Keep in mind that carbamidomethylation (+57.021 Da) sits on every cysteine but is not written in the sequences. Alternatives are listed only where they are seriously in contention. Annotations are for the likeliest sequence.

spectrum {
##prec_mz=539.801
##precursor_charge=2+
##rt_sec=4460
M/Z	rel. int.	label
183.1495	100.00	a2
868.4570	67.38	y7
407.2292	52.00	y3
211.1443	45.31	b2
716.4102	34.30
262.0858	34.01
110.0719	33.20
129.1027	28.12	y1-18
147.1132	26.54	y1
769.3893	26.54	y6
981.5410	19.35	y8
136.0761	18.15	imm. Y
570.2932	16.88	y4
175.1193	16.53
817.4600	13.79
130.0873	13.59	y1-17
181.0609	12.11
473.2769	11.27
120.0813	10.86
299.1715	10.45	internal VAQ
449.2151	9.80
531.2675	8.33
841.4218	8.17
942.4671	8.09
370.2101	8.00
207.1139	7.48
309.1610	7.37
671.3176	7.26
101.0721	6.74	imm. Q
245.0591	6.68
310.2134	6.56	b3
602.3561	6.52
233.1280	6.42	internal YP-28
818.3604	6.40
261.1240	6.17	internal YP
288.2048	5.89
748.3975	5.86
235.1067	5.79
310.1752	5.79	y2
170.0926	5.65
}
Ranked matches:
1) PIVAQYPYK - high, 99%
Mods: none
Formula: C53H79N11O13
Bond coverage: 7 of 8
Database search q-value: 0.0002
Source protein: Titin (TTN, Q8WZ42)
Taxon: Homo sapiens
Measured neutral mass: 1077.587 Da
Specificity: one end was not made by the enzyme
Order taken from the database: A4-Q5

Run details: The sample was obtained from Homo sapiens. Experimental condition: run type: pooled QC; method: Q Exactive HF-X, label-free data-dependent acquisition, unfractionated. Digestion of the proteins employed trypsin. Fragmentation mode: HCD.